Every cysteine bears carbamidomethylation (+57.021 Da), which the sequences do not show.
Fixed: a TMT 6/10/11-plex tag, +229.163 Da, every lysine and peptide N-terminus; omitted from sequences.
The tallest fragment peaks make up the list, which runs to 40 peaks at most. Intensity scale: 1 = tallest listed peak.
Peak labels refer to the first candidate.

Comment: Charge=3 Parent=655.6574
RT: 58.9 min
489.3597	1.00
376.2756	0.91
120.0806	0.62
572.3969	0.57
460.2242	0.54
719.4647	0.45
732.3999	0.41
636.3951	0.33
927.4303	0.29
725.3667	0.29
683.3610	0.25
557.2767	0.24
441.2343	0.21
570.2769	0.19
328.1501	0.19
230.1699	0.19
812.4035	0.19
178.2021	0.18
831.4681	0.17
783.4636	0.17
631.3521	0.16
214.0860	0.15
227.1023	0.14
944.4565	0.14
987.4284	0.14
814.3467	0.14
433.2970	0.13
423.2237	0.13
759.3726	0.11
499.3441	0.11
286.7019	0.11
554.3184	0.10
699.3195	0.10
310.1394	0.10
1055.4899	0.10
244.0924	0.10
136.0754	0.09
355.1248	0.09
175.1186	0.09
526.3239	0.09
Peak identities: Imm-F 120.0806, y1 175.1186, tag ion 230.1699, int DPP 310.1394, b2 460.2242, b3 557.2767, y6 631.3521, b5 725.3667, y7 732.3999, y8 831.4681, b7 987.4284
Possible peptides:
  DDPPAM(+15.99)DFVTSAANLR [confident, 99%]
Mods: oxidation on M6; Formula: C81[13C]4H134N21[15N]O29S; Theoretical neutral mass: 1963.9512 Da; Error: -0.4 ppm; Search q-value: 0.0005; Protein: SUMO-activating enzyme subunit 2 (Uba2, Q9Z1F9); Location: 345-360; Neutral mass: 1963.950 Da; Order taken from the database: D1-D2, P4-A5, M6-D7, S11-L15

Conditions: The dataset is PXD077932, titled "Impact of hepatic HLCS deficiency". The material is from Mus musculus. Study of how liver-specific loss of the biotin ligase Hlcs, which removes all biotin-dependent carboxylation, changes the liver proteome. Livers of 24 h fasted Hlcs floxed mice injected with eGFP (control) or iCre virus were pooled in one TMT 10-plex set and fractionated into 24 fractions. enzyme=trypsin. For these measurements the instrument was Orbitrap Fusion Lumos and fragmentation was done by HCD.